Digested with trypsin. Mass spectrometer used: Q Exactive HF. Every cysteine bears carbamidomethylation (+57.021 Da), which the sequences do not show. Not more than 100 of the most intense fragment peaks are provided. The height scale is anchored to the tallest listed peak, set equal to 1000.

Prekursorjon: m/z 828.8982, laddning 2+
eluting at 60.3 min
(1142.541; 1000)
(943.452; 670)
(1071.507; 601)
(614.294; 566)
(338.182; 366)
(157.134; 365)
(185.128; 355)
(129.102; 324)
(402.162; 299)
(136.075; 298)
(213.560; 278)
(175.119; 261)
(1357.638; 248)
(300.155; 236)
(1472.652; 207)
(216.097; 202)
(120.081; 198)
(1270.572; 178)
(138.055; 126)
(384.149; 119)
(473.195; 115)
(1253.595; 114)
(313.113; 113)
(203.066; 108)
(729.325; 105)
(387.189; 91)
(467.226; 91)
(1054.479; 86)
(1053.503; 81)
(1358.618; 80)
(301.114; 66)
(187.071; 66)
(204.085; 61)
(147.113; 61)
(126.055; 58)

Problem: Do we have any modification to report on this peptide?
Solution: Negative.

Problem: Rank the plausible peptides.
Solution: {"IADSQAQITDFEYR": "very high, 99%"}

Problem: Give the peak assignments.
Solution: 1142.541 y9, 943.452 y7, 1071.507 y8, 614.294 y4, 338.182 y2, 157.134 a2, 185.128 b2, 402.162 int. ADSQ, 136.075 Y immonium, 175.119 y1, 1357.638 y11, 300.155 b3, 1472.652 y12, 216.097 int. SQ, 120.081 F immonium, 1253.595 y10-NH3, 203.066 int. DS, 729.325 y5, 387.189 b4, 467.226 y3, 1054.479 y8-NH3, 1053.503 y8-H2O, 187.071 int. AD